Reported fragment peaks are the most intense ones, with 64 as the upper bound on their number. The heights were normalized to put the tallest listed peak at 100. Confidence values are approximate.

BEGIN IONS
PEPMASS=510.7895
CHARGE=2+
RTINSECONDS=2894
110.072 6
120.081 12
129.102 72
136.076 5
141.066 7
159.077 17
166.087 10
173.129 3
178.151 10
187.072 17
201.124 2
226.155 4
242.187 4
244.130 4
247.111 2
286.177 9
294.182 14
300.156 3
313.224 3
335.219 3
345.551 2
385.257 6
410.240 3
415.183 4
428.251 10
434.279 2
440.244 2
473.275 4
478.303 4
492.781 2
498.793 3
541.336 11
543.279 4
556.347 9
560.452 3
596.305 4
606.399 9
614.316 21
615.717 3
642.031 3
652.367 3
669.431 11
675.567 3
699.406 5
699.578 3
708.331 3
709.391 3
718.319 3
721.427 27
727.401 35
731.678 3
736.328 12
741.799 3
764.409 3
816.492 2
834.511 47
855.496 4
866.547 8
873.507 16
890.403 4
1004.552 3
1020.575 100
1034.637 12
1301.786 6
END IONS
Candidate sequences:
1. GEIDKAIKF [0.99]
Mods: none | Monoisotopic mass: 1019.5651 Da | Mass error: -0.7 ppm | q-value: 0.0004 | Protein: Tetratricopeptide repeat protein 39B (TTC39B, Q5VTQ0) | Position in protein: 640-648 | Observed mass: 1019.564 Da
Marked peaks: 1020.575: prec; 834.511: y7; 727.401: b7; 721.427: y6; 614.316: b6; 187.072: b2; 159.077: a2; 294.182: y2; 120.081: imm. F; 428.251: b8^2; 166.087: y1; 606.399: y5; 699.406: a7; 478.303: y4; 855.496: b8; 543.279: b5; 415.183: b4; 596.305: b6-18; 473.275: y8-18^2; 300.156: b3; 709.391: b7-18; 313.224: int(KAI)

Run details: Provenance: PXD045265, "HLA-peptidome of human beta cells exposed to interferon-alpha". The sample derives from Homo sapiens. Recorded for this sample: strain: ECN90 beta-cell line; material: pancreatic beta cells; treatment: interferon-alpha; fraction: even HPLC fractions pool. The workflow contained no protease digestion step. Acquisition instrument: Q Exactive HF.